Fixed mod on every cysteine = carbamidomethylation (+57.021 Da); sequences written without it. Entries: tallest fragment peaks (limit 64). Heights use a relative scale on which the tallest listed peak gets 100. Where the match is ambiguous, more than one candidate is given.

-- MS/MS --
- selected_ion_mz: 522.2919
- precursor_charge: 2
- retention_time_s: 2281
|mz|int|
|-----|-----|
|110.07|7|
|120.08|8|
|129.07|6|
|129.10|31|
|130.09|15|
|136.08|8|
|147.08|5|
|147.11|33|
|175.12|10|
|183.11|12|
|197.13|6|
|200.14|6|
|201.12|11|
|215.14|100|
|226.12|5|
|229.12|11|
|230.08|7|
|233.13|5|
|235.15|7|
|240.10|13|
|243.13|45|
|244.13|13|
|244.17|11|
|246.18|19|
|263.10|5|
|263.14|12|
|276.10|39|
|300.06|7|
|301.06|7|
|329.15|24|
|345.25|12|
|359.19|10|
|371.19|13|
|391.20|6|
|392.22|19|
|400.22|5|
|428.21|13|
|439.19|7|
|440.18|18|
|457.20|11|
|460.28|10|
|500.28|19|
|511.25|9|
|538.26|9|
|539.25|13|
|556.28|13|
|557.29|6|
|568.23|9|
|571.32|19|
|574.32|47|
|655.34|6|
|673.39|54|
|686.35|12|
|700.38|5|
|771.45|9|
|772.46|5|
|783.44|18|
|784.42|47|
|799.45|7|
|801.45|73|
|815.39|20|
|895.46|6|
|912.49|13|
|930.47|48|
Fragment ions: a2 = 215.14, y7 = 801.45, y6 = 673.39, y7-NH3 = 784.42, y5 = 574.32, b2 = 243.13, y1 = 147.11, y1-H2O = 129.10, internal VND = 329.15, y2 = 246.18, y7-H2O++ = 392.22, y7-H2O = 783.44, y1-NH3 = 130.09, internal VNDV = 428.21, b3 = 371.19, y3 = 345.25, internal QVND = 457.20, y4 = 460.28, internal ND = 230.08, y5-NH3 = 557.29
Top hit: LEQVNDVVK (confident, 99%)
Formula: C45H78N12O16
Calculated monoisotopic mass: 1042.5659 Da
Error: +3.2 ppm
Share of listed intensity explained: 55%
Precursor neutral mass: 1042.569 Da
Order not shown by the fragments: L1-E2

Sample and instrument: The sample analysed here came from Danio rerio. Experimental condition: material: gut; genotype: wild type. Proteolysis was carried out with trypsin. Mass spectrometer Orbitrap Exploris 480, fragmentation HCD.